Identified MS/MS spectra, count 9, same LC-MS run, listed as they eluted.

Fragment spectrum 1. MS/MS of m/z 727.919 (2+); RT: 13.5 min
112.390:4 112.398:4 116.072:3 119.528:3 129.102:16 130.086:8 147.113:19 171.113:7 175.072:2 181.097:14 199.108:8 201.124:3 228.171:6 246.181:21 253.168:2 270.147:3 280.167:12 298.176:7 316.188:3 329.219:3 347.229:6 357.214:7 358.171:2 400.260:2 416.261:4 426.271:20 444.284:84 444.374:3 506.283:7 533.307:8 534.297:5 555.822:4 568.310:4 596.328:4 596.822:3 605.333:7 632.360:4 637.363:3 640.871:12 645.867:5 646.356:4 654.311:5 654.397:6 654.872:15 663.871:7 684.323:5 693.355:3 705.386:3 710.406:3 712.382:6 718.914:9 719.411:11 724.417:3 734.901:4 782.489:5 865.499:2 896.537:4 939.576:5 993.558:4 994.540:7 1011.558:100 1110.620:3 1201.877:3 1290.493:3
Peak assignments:
129.102 y1-H2O+
130.086 y1-NH3+
147.113 y1+
171.113 internal-PT-CO
175.072 b2+
181.097 internal-PT-H2O
199.108 internal-PT
201.124 internal-SL
228.171 y2-H2O+
246.181 y2+
270.147 b3-H2O+
280.167 internal-PTV-H2O
298.176 internal-PTV
329.219 y3-H2O+
347.229 y3+
358.171 internal-KND
426.271 y4-H2O+
444.284 y4+
506.283 b9++
568.310 internal-PLKND
596.328 b11-H2O++
596.822 b11-NH3++
605.333 b11++
637.363 b6-NH3+
645.867 b12-H2O++
646.356 b12-NH3++
654.397 b6+
654.872 b12++
718.914 precursor-H2O++
719.411 precursor-NH3++
782.489 b7+
896.537 b8+
994.540 b9-NH3+
1011.558 b9+
Suggested sequence: SSLRPLKNDPTVK - 99%
Elemental formula: C63H111N19O20
Order not fixed by the main ion series: L3-L6

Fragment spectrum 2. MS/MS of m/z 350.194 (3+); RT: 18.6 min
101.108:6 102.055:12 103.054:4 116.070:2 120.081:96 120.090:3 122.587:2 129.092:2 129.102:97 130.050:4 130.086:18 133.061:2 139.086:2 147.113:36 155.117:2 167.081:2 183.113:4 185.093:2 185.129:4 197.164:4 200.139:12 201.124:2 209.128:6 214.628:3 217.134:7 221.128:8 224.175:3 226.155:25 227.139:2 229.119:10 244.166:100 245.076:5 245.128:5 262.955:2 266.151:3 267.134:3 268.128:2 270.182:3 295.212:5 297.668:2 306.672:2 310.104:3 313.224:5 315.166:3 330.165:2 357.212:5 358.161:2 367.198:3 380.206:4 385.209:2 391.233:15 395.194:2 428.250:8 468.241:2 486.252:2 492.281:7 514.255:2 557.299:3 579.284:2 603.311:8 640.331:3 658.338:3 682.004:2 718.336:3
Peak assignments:
101.108 Imm-K
102.055 Imm-E
120.081 Imm-F
122.587 y2++
129.102 y1-H2O+
130.086 y1-NH3+
147.113 y1+
183.113 b2-NH3+
200.139 b2+
201.124 internal-ID-CO
214.628 b4++
217.134 internal-FP-CO
226.155 y2-H2O+
227.139 y2-NH3+
229.119 internal-ID
244.166 y2+
245.076 internal-DE
245.128 internal-FP
295.212 b3-H2O+
313.224 b3+
357.212 internal-KID
358.161 internal-IDE
391.233 y3+
428.250 b4+
486.252 internal-KIDE
492.281 y4+
603.311 y5-H2O+
640.331 b6-H2O+
658.338 b6+
718.336 y6-H2O+
Suggested sequence: AKIDETFPK - 99%
Elemental formula: C48H77N11O15
From protein: Apolipoprotein C-I (apoc1, A0A1S3N6L4)
Order not fixed by the main ion series: A1-K2

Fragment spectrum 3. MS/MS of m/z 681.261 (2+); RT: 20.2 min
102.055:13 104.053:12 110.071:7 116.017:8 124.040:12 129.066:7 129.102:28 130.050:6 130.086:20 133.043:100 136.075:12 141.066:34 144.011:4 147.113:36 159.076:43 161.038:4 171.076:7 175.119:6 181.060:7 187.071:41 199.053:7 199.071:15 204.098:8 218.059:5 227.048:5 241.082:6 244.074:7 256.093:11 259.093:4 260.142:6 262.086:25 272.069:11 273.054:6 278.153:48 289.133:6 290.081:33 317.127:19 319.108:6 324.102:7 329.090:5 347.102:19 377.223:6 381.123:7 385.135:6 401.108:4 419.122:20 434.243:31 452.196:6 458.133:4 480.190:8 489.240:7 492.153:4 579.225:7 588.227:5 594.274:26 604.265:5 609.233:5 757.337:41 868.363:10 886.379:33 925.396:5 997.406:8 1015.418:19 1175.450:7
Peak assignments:
102.055 Imm-E
104.053 Imm-M
129.102 y1-H2O+
130.086 y1-NH3+
133.043 Imm-C(cam)
136.075 Imm-Y
147.113 y1+
159.076 a2+
187.071 b2+
218.059 internal-C(cam)G
241.082 internal-EE-H2O
259.093 internal-EE
260.142 y2-H2O+
262.086 internal-EC(cam)-CO
272.069 internal-EC(cam)-H2O
278.153 y2+
290.081 internal-EC(cam)
317.127 internal-C(cam)GV
319.108 a3+
324.102 internal-YC(cam)
329.090 b3-H2O+
347.102 b3+
377.223 y3+
381.123 internal-YC(cam)G
419.122 internal-EC(cam)E
434.243 y4+
458.133 b4-H2O+
480.190 internal-YC(cam)GV
579.225 y9-H2O++
588.227 y9++
594.274 y5+
757.337 y6+
868.363 y7-H2O+
886.379 y7+
997.406 y8-H2O+
1015.418 y8+
1175.450 y9+
Suggested sequence: GEC(cam)EEYC(cam)GVMK - 99%
Elemental formula: C54H84N14O21S3
From protein: Protein AMBP (AMBP, B5XD04)
Order not fixed by the main ion series: G1-E2

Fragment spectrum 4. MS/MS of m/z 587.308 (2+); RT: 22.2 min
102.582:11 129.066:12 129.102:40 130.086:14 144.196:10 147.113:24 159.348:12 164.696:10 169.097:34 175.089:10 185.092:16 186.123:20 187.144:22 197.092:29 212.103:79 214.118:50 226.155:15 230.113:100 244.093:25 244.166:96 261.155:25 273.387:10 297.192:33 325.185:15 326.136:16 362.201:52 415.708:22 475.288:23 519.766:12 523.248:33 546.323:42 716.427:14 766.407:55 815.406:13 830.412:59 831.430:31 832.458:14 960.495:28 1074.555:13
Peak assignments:
129.102 y1-H2O+
130.086 y1-NH3+
147.113 y1+
186.123 a2+
197.092 b2-NH3+
214.118 b2+
261.155 y2+
326.136 b3-NH3+
362.201 y3+
475.288 y4+
546.323 y5+
716.427 y7+
960.495 y9+
Suggested sequence: VNEDGLALTNK - 99%
Elemental formula: C49H84N14O19
From protein: Apolipoprotein B-100 (LOC106571178, A0A1S3M854)
Order not fixed by the main ion series: V1-N2, E3-D4, G5-L6

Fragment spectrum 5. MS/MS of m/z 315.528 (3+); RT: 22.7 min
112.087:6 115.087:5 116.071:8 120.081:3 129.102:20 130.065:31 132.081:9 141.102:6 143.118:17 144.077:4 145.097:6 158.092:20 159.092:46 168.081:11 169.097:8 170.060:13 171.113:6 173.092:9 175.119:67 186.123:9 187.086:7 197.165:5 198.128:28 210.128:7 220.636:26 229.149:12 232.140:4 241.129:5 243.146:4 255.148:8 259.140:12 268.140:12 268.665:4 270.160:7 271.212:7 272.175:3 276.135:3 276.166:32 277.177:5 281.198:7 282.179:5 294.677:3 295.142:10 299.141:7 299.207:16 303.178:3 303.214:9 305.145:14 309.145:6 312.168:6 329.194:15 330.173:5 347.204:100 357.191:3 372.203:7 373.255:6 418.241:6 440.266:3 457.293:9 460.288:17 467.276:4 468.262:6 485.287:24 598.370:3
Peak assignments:
112.087 Imm-R-NH3
141.102 b3-H2O++
143.118 internal-GI-CO
145.097 internal-AT-CO
158.092 y1-NH3+
159.092 Imm-W
169.097 b2-NH3+
171.113 internal-GI
173.092 internal-AT
175.119 y1+
186.123 b2+
243.146 b4++
259.140 y2-NH3+
271.212 a3+
276.166 y2+
281.198 b3-H2O+
282.179 b3-NH3+
299.207 b3+
329.194 y3-H2O+
330.173 y3-NH3+
347.204 y3+
357.191 internal-GIW
457.293 a4+
460.288 y4+
467.276 b4-H2O+
468.262 b4-NH3+
485.287 b4+
598.370 b5+
Suggested sequence: KGIWLATR - 99%
Elemental formula: C44H73N13O10
From protein: Cystein proteinase inhibitor protein salarin (salarin, Q70SU8)
Order not fixed by the main ion series: K1-G2

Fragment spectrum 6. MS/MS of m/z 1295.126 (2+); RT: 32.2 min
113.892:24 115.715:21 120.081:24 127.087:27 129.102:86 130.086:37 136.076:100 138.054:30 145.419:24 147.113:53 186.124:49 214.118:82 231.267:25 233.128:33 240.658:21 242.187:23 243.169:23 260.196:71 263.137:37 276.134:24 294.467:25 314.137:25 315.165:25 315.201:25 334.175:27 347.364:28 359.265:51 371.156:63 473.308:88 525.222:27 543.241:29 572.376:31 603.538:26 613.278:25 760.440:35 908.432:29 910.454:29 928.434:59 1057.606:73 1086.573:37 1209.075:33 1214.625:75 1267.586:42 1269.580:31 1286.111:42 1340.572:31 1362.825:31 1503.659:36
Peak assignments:
129.102 y1-H2O+
130.086 y1-NH3+
136.076 Imm-Y
147.113 y1+
186.124 internal-VN-CO
214.118 internal-VN
242.187 y2-H2O+
243.169 y2-NH3+
260.196 y2+
315.165 internal-TVN
359.265 y3+
371.156 internal-GPTD
473.308 y4+
525.222 b6-H2O+
543.241 b6+
572.376 y5+
928.434 b9+
1086.573 y9+
1209.075 y22++
1214.625 y11+
1286.111 precursor-H2O++
1503.659 b15+
Suggested sequence: TAGPTDKQETC(cam)SVGAYYSTVNVIK - 90%
Elemental formula: C111H177N29O40S
From protein: ferroxidase (cp, A0A1S3KL83)
Order not fixed by the main ion series: T1-A2, G3-D6, K7-E9, T10-V13, G14-A15, Y16-T19

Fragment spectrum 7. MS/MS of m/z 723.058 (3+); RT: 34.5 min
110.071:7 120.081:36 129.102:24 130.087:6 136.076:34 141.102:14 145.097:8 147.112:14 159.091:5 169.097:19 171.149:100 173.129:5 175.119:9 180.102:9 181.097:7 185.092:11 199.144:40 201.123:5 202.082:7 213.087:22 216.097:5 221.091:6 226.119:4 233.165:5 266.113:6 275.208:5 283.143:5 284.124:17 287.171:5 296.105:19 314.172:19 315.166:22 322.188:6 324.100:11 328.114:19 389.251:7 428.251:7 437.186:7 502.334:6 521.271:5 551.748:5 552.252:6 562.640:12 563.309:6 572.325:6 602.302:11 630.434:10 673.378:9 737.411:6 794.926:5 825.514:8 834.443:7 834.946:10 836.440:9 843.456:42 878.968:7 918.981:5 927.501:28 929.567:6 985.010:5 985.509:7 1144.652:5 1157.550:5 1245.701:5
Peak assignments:
129.102 y1-H2O+
130.087 y1-NH3+
141.102 internal-PA-CO
147.112 y1+
169.097 internal-PA
171.149 a2+
185.092 internal-DP-CO
199.144 b2+
213.087 internal-DP
216.097 internal-SQ
275.208 y2+
284.124 internal-DPA
314.172 b3+
328.114 internal-PDD
389.251 y3+
428.251 internal-ALDK
502.334 y4+
630.434 y5+
737.411 y13++
794.926 y14++
834.443 y15-H2O++
834.946 y15-NH3++
843.456 y15++
878.968 y16++
918.981 y17-NH3++
927.501 y17++
929.567 y8+
985.010 y18++
985.509 y18++ isotope
1144.652 y10+
1245.701 y11+
Suggested sequence: VVDPAPDDLTSQALDKLNKK - 99%
Elemental formula: C94H159N25O33
Order not fixed by the main ion series: D8-L9, S11-Q12, A13-D15

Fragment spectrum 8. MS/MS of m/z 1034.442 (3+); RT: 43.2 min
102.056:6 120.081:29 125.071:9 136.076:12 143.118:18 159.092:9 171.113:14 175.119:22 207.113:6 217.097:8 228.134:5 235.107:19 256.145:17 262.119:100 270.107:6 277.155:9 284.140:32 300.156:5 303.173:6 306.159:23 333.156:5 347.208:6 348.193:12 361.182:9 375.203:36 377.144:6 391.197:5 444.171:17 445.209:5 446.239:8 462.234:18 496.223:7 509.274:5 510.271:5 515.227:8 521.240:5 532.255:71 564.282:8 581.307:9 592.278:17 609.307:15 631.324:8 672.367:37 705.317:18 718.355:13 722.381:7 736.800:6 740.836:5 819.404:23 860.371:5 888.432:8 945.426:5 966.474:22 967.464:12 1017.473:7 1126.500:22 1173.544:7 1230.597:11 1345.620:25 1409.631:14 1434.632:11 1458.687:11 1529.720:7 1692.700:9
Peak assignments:
102.056 Imm-E
120.081 Imm-F
136.076 Imm-Y
143.118 a2+
159.092 Imm-W
171.113 b2+
175.119 y1+
270.107 internal-PDG
300.156 b3+
306.159 y2+
444.171 internal-PWC(cam)
515.227 y4-NH3+
532.255 y4+
631.324 y5+
705.317 y11++
718.355 y6+
740.836 y12++
819.404 y7+
966.474 y8+
1126.500 y9+
1409.631 y11+
1692.700 b15+
Suggested sequence: GLEENYC(cam)RNPDGSEAPWC(cam)FTSVPEMR - 90%
Elemental formula: C131H193N37O45S3
Order not fixed by the main ion series: G1-L2, E4-E14, P16-W17, P23-E24

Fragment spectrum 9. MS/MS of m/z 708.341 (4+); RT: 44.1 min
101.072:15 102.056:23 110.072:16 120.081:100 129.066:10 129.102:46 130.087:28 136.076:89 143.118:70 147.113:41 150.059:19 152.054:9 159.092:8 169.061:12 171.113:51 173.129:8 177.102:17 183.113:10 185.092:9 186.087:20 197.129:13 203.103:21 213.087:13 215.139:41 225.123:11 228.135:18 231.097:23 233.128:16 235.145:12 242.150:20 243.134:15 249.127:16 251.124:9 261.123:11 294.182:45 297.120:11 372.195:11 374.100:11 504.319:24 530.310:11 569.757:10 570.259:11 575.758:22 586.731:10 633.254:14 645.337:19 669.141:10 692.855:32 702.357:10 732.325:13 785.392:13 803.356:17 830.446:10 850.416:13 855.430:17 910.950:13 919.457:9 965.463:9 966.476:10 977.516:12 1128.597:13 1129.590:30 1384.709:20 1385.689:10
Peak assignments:
101.072 Imm-Q
102.056 Imm-E
110.072 Imm-H
120.081 Imm-F
129.102 y1-H2O+
130.087 y1-NH3+
136.076 Imm-Y
143.118 a2+
147.113 y1+
171.113 b2+
186.087 internal-GQ
197.129 y3++
203.103 internal-TE-CO
213.087 internal-TE-H2O
215.139 internal-LE-CO
225.123 internal-LE-H2O
231.097 internal-TE
233.128 internal-PY-CO
242.150 internal-AVA
243.134 internal-LE
261.123 internal-PY
294.182 y2+
530.310 y4+
633.254 b6+
645.337 y5+
692.855 y11++
702.357 y6+
732.325 b7+
785.392 y13++
803.356 b8+
830.446 y7+
977.516 y8+
1384.709 y11+
Suggested sequence: GLEM(ox)DAVAVTEEGQPYFFKGDHVFK - 99%
Elemental formula: C129H188N30O40S
From protein: Hemopexin (hpxa, A0A1S3PQV6)
Order not fixed by the main ion series: G1-L2, E3-A6, V9-E12, G13-Q14, P15-F17

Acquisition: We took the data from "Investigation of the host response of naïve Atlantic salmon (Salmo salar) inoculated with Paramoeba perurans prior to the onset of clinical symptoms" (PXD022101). Sample source (organism): Salmo salar. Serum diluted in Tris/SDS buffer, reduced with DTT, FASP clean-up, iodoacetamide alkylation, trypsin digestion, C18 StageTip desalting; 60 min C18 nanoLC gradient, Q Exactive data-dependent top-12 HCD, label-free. Experimental condition: material: blood serum. Proteins were subjected to digestion with trypsin. MS2 spectra: HCD, acquired on Q Exactive.